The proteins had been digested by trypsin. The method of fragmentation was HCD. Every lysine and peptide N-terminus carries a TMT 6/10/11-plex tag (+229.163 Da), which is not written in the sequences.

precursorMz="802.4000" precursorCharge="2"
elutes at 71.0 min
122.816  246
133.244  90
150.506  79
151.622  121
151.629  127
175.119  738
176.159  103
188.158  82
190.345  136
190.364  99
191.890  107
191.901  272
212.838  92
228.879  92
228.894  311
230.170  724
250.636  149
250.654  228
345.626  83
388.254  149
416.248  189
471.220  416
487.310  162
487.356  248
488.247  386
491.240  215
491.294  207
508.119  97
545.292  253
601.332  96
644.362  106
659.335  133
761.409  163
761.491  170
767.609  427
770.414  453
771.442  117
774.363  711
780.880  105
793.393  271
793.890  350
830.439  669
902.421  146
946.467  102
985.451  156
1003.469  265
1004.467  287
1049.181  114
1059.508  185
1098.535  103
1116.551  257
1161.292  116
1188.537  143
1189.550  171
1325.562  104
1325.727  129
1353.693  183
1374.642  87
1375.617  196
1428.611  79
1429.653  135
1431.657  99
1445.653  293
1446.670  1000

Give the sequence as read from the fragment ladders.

From precursor m/z 802.4000 and charge 2+, the neutral mass comes to 1602.785 Da.

y ladder as read from the C-terminus, with water plus a proton (19.018) as the base:
y1 175.119: +156.101 = R
y? 488.247: +313.128 = an unassigned stretch
y? 601.332: +113.085 = L/I
y? 830.439: +229.107 = a mass that would fit Q + T
y? 1059.508: +229.069 = a mass that would fit D + N
Beyond the last y ion, up to the whole peptide (MH+): 544.28 = a mass that would fit E + W, after taking off the terminal +229.16

In the b series, reading runs from the N-terminus and begins at a proton (1.007):
b1 416.248: +415.241 = W with the terminal +229.16
b2 545.292: +129.044 = E
b3 659.335: +114.043 = N
b4 774.363: +115.028 = D
b5 902.421: +128.058 = Q
b6 1003.469: +101.048 = T
b7 1116.551: +113.082 = L/I

These singly charged ions give only part of the sequence: WENDQTL[313.128 Da]R. Any L could be I.

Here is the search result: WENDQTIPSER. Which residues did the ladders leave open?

313.128 = PSE (calculated 313.127)
Whole peptide: calculated 1602.784 Da, measured 1602.785.

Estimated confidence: firm, 99%
Peak identities: 175.119 -> y1, 488.247 -> y4, 601.332 -> y5, 830.439 -> y7, 1059.508 -> y9, 416.248 -> b1, 545.292 -> b2, 659.335 -> b3, 774.363 -> b4, 902.421 -> b5, 1003.469 -> b6, 1116.551 -> b7, 471.220 -> y4-NH3, 985.451 -> b6-H2O, 1098.535 -> b7-H2O, 388.254 -> a1, 793.393 -> precursor-H2O++, 793.890 -> precursor-NH3++, 230.170 -> cleaved tag, 1004.467 -> b6 isotope